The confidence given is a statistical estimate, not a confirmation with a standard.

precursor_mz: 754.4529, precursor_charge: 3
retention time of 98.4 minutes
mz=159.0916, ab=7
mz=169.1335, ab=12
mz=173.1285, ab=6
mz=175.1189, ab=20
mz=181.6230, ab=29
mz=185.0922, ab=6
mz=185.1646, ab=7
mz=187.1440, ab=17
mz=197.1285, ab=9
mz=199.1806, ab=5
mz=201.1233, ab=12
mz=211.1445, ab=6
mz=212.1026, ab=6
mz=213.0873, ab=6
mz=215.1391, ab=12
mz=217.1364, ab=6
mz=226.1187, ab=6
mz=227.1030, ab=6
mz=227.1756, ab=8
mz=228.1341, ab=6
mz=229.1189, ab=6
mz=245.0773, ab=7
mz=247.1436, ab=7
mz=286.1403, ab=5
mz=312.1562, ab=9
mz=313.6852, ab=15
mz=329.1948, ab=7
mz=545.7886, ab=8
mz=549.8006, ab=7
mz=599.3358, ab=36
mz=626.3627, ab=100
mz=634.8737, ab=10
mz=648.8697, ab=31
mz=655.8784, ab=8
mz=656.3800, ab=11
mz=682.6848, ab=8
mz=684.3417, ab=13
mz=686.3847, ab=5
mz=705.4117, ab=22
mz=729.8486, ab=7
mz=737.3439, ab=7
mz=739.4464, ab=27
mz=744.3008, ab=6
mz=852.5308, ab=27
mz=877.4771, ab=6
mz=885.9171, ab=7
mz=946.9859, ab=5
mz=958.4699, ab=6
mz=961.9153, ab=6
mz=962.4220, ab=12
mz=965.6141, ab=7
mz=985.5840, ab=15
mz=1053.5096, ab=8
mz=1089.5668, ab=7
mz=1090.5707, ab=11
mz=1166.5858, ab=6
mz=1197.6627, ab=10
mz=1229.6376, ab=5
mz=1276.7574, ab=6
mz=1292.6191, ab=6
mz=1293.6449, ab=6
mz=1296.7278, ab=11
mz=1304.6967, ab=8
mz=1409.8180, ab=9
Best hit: VPVLQHPTLPDVLLIPVTGPR, fairly confident, 90%
Modifications: none | Monoisotopic mass: 2260.3307 Da | Share of listed intensity explained: 61% | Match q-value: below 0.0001 | Order not shown by the fragments: V1-P2, V3-L9, P10-D11, P16-T18, G19-P20
Matched peaks:
* 626.3627 = y6
* 599.3358 = b11++
* 648.8697 = b12++
* 852.5308 = y8
* 739.4464 = y7
* 705.4117 = b13++
* 175.1189 = y1
* 187.1440 = int. TL-CO
* 313.6852 = y6++
* 985.5840 = b9
* 215.1391 = int. TL
* 201.1233 = int. VT
* 169.1335 = a2
* 1296.7278 = b12
* 1197.6627 = b11
* 197.1285 = b2
* 312.1562 = int. PDV
* 1409.8180 = b13
* 227.1756 = int. LL
* 965.6141 = y9
* 329.1948 = y3
* 213.0873 = int. PD
* 173.1285 = int. VT-CO
* 185.0922 = int. PD-CO
* 211.1445 = int. LP
* 1276.7574 = y12
* 199.1806 = int. LL-CO

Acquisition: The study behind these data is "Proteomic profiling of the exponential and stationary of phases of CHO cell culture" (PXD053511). Species sampled: Cricetulus griseus. Experimental condition: strain: CHO-K1GS (non-antibody producing); material: cell pellet; medium: CD FortiCHO with 4 mM L-glutamine; treatment: cycloheximide before harvest; dose: 100 µg/ml for 5 min; time: 96 h (exponential phase). For digestion, trypsin was used. Acquired on Orbitrap Eclipse with HCD.